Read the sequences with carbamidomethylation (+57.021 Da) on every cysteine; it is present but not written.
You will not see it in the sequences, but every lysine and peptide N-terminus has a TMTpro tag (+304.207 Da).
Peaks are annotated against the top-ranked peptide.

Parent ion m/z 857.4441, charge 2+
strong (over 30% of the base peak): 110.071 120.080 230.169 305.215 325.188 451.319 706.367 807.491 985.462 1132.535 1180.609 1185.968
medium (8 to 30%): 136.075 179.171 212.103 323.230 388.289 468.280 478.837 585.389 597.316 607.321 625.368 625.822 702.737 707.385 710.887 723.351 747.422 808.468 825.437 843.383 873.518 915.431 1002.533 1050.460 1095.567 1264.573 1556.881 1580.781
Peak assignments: 451.319 -> y1 +K, 1002.533 -> y6, 468.280 -> b1 +Y, 597.316 -> b2 +E, 843.383 -> b4 +DM, 985.462 -> b6 +AA, 1132.535 -> b7 +F, 120.080 -> Imm-F, 136.075 -> Imm-Y, 305.215 -> tag ion
Suggested sequence: YEDMAAFMK
Confidence: 0.99
PTMs: only the fixed ones
Chemical formula: C65[13C]14H122N12[15N]4O21S2
Monoisotopic mass: 1712.8763 Da
Mass error: -1.5 ppm
Share of listed intensity explained: 32%
Order not fixed by the main ion series: none

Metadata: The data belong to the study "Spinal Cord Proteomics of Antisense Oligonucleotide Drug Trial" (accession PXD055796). The sample under study is from Homo sapiens. The proteins were cleaved with trypsin. Acquisition: HCD on Orbitrap Astral.